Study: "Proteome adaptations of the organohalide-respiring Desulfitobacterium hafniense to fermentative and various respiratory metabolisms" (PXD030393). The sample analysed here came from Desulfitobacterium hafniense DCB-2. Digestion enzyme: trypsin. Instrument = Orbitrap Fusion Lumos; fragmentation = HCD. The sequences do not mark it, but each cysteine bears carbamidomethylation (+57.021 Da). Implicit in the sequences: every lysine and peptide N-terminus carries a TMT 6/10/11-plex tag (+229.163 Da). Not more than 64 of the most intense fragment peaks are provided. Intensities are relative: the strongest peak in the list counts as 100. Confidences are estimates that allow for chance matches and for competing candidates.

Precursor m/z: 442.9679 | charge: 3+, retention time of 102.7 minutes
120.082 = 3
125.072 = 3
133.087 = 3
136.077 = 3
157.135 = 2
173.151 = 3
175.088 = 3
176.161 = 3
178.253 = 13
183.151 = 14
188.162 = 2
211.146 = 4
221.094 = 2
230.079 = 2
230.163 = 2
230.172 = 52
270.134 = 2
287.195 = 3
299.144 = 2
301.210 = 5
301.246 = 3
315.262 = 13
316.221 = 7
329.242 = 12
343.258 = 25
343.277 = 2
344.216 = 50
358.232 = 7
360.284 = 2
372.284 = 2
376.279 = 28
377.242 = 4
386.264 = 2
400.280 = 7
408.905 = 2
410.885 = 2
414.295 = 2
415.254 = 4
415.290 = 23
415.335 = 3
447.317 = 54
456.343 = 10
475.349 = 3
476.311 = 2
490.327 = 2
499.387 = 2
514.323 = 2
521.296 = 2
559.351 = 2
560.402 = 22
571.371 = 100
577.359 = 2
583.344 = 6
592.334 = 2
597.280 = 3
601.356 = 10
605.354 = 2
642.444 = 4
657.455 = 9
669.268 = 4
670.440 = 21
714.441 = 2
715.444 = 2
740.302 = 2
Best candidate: ILDVPLAK, probability 0.99
Chemical formula: C57[13C]8H113N11[15N]2O15 | Monoisotopic mass: 1325.8688 Da | Mass error: +9.8 ppm | Matched intensity: 60% | Bond coverage: 7 of 7 | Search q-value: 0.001 | Species: Desulfitobacterium hafniense | Precursor neutral mass: 1325.882 Da | Order not fixed by the main ion series: none
Fragment annotation:
183.151  int. PL-28
211.146  int. PL
230.172  intact tag
315.262  a(1)
343.258  b(1)
376.279  y(1)
447.317  y(2)
456.343  b(2)
560.402  y(3)
571.371  b(3)
642.444  a(4)
657.455  y(4)
670.440  b(4)